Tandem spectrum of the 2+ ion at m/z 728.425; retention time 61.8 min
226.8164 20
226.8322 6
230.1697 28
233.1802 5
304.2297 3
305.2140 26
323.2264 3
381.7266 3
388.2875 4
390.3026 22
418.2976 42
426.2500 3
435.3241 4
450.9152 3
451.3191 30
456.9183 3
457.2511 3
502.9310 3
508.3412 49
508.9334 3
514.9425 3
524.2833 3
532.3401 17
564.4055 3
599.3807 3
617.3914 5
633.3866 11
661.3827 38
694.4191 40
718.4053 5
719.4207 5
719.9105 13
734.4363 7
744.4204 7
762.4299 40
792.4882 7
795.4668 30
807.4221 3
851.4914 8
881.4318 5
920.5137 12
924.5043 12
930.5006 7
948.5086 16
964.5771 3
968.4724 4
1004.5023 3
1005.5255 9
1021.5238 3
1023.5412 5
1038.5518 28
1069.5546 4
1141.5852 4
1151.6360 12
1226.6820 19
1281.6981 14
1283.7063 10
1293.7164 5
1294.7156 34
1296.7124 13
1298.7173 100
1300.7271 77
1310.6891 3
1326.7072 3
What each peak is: 451.3191 [y1], 508.3412 [y2], 694.4191 [y3], 795.4668 [y4], 924.5043 [y5], 1038.5518 [y6], 418.2976 [b1], 532.3401 [b2], 661.3827 [b3], 762.4299 [b4], 948.5086 [b5], 1005.5255 [b6], 1021.5238 [y6-NH3], 744.4204 [b4-H2O], 930.5006 [b5-H2O], 390.3026 [a1], 633.3866 [a3], 734.4363 [a4], 920.5137 [a5], 719.4207 [precursor-H2O++], 719.9105 [precursor-NH3++], 305.2140 [whole tag]
Proposed sequence: [TMTpro]-LNETWGK[TMTpro]
Reliability: 99%
Intensity explained: 51% | Bond coverage: 6 of 6

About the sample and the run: Proteins were subjected to digestion with trypsin. Tandem mass spectra were obtained on Orbitrap Fusion Lumos.